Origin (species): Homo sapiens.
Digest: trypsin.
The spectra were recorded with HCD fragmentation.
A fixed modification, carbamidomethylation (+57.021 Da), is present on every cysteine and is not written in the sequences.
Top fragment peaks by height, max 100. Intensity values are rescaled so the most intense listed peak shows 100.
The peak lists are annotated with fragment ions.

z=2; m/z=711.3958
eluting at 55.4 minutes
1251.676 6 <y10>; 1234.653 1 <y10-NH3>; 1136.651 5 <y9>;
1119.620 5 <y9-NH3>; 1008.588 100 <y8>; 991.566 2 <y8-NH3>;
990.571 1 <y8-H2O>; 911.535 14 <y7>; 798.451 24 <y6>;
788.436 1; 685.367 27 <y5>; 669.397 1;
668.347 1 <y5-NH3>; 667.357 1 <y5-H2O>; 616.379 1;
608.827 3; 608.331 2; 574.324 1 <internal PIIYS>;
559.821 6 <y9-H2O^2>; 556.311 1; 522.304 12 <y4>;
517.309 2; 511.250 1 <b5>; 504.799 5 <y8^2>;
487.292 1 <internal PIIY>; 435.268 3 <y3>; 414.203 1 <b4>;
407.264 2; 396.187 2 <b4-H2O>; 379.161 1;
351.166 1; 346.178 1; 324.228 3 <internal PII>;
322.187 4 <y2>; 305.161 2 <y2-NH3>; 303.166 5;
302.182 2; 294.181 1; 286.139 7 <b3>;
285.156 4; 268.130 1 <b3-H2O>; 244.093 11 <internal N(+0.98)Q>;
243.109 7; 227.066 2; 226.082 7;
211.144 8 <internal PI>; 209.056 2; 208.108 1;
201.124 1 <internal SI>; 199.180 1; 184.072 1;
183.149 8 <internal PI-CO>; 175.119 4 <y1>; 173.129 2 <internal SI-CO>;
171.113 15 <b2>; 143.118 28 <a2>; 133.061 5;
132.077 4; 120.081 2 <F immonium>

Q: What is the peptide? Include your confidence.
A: GIN(+0.98)QPIIYSIFR
Probability correct: 0.98